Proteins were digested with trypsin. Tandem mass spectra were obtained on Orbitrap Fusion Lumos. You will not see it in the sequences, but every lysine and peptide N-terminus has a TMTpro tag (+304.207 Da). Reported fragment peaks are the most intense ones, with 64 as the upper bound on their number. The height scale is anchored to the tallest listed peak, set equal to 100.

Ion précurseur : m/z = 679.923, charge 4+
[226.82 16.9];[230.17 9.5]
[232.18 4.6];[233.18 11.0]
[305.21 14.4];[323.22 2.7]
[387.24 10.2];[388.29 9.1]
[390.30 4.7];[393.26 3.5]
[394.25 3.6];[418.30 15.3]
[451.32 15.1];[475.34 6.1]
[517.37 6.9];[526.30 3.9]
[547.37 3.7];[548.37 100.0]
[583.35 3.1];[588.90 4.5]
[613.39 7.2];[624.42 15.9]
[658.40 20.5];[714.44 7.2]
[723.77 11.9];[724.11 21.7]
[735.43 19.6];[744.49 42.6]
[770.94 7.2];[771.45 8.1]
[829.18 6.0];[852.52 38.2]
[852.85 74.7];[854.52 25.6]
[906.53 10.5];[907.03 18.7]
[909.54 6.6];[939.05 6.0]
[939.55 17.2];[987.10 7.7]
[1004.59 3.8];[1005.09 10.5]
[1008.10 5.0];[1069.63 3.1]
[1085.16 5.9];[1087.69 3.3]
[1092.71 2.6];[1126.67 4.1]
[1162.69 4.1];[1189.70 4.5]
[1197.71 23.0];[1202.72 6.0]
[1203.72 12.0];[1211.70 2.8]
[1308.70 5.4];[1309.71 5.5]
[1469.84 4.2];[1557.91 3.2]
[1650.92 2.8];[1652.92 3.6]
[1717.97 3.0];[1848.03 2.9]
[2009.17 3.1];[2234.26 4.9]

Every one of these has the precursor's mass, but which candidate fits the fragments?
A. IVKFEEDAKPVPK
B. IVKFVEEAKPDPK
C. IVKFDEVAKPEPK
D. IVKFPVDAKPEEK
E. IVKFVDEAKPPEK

A: IVKFEEDAKPVPK. Per candidate, the matched b and y ions number 16 for A, 7 for B, 7 for C, 4 for D and 4 for E.

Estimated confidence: 99%
Peaks accounted for: 305.21: intact tag, 390.30: a1, 418.30: b1, 451.32: y1, 475.34: b3²⁺, 517.37: b2, 548.37: y2, 588.90: y5²⁺, 613.39: b5²⁺, 624.42: y6²⁺, 658.40: b9³⁺, 723.77: b11³⁺, 724.11: b11³⁺+i, 735.43: b7²⁺, 744.49: y4, 770.94: b8²⁺, 771.45: b8²⁺+i, 987.10: b9²⁺, 1085.16: b11²⁺, 1469.84: b7